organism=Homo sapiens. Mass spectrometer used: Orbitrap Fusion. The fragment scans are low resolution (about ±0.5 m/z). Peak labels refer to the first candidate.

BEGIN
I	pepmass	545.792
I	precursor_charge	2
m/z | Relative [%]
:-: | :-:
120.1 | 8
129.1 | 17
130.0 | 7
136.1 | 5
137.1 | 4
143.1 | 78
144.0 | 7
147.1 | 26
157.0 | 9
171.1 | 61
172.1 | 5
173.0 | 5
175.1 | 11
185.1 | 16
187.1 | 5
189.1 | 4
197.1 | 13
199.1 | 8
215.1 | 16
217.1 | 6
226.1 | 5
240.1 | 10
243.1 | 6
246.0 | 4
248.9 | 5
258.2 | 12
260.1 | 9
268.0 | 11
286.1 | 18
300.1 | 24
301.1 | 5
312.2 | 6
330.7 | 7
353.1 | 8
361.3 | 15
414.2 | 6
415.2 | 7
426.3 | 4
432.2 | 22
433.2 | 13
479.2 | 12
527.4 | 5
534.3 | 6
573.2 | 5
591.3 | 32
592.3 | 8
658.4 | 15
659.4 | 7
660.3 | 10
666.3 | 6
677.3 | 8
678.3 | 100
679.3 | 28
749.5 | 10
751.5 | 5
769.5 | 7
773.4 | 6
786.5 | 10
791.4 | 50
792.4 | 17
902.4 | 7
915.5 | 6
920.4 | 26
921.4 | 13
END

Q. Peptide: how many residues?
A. Residue count: 10.

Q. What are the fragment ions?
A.
185.1 → y(1)+ +R(+10)
286.1 → y(2)+ +T
433.2 → y(3)+ +F
534.3 → y(4)+ +T
591.3 → y(5)+ +G
678.3 → y(6)+ +S
791.4 → y(7)+ +I
920.4 → y(8)+ +E
171.1 → b(2)+ +GL
300.1 → b(3)+ +E
658.4 → b(7)+
268.0 → y(2)-H2O+
415.2 → y(3)-H2O+
573.2 → y(5)-H2O+
660.3 → y(6)-H2O+
773.4 → y(7)-H2O+
902.4 → y(8)-H2O+
143.1 → a(2)+
120.1 → Imm-F
592.3 → y(5)+ isotope
659.4 → b(7)+ isotope
679.3 → y(6)+ isotope
792.4 → y(7)+ isotope
921.4 → y(8)+ isotope

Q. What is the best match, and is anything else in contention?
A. GLEISGTFTR(+10) (confident)

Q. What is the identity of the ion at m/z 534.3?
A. That peak, m/z 534.3, is y(4)+: the last 4 residues (TFTR), charge 1+.

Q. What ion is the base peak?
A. Peak m/z 678.3 -> y(6)+: the last 6 residues (SGTFTR), charge 1+.